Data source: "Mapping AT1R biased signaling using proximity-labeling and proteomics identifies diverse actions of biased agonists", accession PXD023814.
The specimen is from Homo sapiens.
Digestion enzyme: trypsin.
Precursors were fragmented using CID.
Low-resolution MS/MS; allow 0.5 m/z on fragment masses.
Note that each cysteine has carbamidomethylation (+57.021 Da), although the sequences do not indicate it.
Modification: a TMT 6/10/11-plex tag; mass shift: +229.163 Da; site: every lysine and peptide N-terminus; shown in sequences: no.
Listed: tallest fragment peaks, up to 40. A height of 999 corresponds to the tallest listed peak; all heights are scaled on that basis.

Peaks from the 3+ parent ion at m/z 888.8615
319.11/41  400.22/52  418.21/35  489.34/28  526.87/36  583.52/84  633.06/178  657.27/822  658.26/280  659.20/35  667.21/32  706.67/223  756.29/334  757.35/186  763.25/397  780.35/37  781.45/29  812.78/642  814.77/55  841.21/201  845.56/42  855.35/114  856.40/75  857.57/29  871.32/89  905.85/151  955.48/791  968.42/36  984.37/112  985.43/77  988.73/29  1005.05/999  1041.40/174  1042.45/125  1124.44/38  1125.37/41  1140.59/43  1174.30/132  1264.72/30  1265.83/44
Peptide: AVPAVLGSAGLVFLVGEVVPAAVSGR (confident, 99%)
Formula: C120[13C]4H207N30[15N]O33
Monoisotopic mass: 2663.5577 Da
Matched intensity: 90%
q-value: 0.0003
Species: Homo sapiens
Neutral mass: 2663.563 Da
Fragment annotation: [(319.11, "y3"), (418.21, "y4"), (657.27, "y7"), (756.29, "y8"), (855.35, "y9"), (984.37, "y10"), (1041.40, "y11"), (1140.59, "y12"), (871.32, "y18++"), (400.22, "b2"), (667.21, "b5"), (780.35, "b6"), (583.52, "b11++"), (1264.72, "b12"), (633.06, "b12++"), (706.67, "b13++"), (763.25, "b14++"), (812.78, "b15++"), (841.21, "b16++"), (955.48, "b18++"), (1005.05, "b19++"), (658.26, "y7 M+1"), (757.35, "y8 M+1"), (856.40, "y9 M+1"), (985.43, "y10 M+1"), (1042.45, "y11 M+1")]